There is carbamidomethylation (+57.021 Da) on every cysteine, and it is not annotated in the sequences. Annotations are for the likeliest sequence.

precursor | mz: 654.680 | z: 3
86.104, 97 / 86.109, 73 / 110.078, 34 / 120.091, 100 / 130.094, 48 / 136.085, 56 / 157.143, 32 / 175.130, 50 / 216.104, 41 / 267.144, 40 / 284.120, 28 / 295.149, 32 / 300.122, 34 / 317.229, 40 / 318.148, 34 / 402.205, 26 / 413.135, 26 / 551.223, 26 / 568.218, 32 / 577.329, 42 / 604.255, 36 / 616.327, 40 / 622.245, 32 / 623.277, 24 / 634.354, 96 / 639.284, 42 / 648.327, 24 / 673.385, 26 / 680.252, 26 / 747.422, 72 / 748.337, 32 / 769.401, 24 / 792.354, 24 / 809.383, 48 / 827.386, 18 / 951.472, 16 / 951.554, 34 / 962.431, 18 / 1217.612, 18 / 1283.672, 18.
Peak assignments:
- y3 +GLK, 317.229
- y5 +PY, 577.329
- y6 +G, 634.354
- y7 +I, 747.422
- y9 +GF, 951.554
- b8, 827.386
- b5-18, 568.218
- b6-18, 639.284
- b8-18, 809.383
- int(GPY), 318.148
Peptide: EDLNNAGLIAGFIGPYGLK [0.90]
Formula: C90H140N22O27; Calculated monoisotopic mass: 1961.0258 Da; Intensity explained: 29%; Bond coverage: 6 of 18; From protein: Proline--tRNA ligase (proS, A0AAE7TS10); Location: 329-347

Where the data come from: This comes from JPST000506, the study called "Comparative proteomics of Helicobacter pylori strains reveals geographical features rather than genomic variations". The sample: organism: Helicobacter pylori. The digest was prepared with trypsin.